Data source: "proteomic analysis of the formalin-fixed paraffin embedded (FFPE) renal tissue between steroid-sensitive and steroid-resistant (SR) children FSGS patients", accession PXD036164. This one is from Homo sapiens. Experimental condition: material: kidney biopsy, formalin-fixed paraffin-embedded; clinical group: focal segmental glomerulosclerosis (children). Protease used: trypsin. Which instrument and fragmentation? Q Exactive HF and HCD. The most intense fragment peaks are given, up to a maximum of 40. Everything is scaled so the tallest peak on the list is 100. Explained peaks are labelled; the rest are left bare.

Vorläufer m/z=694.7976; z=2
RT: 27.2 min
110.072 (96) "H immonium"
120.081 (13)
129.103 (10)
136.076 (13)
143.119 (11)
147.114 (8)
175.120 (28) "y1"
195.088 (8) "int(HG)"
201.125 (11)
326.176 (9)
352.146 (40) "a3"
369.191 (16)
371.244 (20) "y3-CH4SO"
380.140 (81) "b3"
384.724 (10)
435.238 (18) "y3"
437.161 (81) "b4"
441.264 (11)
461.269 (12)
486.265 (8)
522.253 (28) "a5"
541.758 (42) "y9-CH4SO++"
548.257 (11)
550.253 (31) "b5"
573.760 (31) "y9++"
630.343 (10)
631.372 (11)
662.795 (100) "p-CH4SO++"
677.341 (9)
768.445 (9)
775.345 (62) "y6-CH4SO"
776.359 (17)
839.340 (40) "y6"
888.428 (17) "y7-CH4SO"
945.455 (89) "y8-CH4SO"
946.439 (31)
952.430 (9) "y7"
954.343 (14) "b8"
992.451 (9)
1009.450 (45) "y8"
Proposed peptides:
* C[Pyro-carbamidomethyl]VHGIC[Carbamidomethyl]EDLM[Oxidation]R | moderate, 75%
Precursor neutral mass: 1387.581 Da